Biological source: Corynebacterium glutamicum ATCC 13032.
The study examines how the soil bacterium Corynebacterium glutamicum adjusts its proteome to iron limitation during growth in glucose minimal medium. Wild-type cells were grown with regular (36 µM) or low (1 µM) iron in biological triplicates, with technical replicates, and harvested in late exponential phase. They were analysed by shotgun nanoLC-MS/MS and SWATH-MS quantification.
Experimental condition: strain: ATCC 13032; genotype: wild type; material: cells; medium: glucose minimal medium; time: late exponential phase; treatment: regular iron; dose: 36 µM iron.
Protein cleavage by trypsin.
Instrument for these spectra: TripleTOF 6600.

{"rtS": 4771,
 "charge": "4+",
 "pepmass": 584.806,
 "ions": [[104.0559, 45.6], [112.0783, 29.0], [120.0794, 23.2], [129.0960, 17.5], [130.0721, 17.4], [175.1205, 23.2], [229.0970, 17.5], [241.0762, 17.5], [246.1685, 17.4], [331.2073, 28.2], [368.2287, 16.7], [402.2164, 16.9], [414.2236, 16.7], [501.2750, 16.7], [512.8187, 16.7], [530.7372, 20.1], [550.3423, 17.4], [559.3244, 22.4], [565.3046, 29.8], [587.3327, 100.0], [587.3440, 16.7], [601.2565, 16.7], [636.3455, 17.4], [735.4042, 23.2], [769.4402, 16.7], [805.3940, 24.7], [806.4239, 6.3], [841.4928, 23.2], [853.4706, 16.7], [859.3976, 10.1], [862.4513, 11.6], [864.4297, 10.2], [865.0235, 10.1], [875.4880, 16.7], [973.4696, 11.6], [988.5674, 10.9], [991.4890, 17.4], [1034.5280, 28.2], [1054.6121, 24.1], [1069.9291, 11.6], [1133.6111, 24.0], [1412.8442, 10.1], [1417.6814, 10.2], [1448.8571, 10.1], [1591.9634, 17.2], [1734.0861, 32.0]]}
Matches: {"GITNLHVPSDVIVDASMPAMIR": 0.90}
Calculated mass: 2335.2028 Da
Share of listed intensity explained: 31%
Backbone bonds with an ion: 8 of 21
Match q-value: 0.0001
From protein: Isocitrate dehydrogenase [NADP] (icd, P50216)
Protein positions: 333-354
Taxon: Corynebacterium glutamicum
Measured neutral mass: 2335.195 Da
Matched peaks: y1 = 175.1205; y3-NH3 = 402.2164; y5 = 587.3327; b6 = 636.3455; b7 = 735.4042; y7 = 805.3940; y9-H2O = 973.4696; y9 = 991.4890; b10 = 1034.5280; b11 = 1133.6111